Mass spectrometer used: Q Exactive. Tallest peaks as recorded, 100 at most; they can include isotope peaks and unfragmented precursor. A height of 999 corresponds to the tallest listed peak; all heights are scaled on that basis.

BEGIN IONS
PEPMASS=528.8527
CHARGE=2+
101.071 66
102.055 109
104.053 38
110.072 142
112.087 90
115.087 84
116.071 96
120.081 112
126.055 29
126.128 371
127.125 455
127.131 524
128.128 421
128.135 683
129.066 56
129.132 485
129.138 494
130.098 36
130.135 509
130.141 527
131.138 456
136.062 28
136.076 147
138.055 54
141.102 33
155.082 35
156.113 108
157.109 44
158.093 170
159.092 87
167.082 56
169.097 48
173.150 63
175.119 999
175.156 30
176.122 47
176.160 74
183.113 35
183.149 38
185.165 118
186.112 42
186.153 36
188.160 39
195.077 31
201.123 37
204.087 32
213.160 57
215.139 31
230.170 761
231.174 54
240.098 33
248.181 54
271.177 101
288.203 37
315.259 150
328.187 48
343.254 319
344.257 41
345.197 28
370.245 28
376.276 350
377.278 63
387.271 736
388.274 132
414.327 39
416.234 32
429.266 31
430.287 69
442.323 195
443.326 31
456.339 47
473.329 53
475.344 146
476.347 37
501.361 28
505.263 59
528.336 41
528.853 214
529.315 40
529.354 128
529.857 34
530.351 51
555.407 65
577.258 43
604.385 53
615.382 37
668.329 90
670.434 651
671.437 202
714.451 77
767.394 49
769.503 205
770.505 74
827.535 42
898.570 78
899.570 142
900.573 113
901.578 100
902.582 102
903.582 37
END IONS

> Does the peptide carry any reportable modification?
Yes, a TMT 6/10/11-plex tag on the N-terminus.

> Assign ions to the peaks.
| m/z | ion |
|---|---|
| 175.119 | y1 |
| 288.203 | y2 |
| 387.271 | y3 |
| 615.382 | y5 |
| 714.451 | y6 |
| 343.254 | b1 |
| 442.323 | b2 |
| 555.407 | b3 |
| 670.434 | b4 |
| 769.503 | b5 |
| 157.109 | y1-18 |
| 158.093 | y1-17 |
| 271.177 | y2-17 |
| 370.245 | y3-17 |
| 315.259 | a1 |
| 414.327 | a2 |
| 528.853 | precursor^2 |
| 185.165 | internal VI-28 |
| 213.160 | internal VI |
| 328.187 | internal VID |
| 112.087 | imm R-17 |
| 230.170 | tag ion |
| 126.128 | reporter |
| 127.125 | reporter |
| 127.131 | reporter |
| 128.128 | reporter |
| 128.135 | reporter |
| 129.132 | reporter |
| 129.138 | reporter |
| 130.135 | reporter |
| 130.141 | reporter |
| 131.138 | reporter |
| 176.122 | y1 13C |
| 231.174 | tag ion 13C |
| 344.257 | b1 13C |
| 388.274 | y3 13C |
| 443.326 | b2 13C |
| 529.354 | precursor^2 13C |
| 529.857 | precursor^2 13C2 |
| 671.437 | b4 13C |
| 770.505 | b5 13C |

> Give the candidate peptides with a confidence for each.
* (+229.16)-LVIDVIR	0.95

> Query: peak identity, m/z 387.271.
That's y3 at m/z 387.271, in other words the last 3 residues (VIR), charge 1+.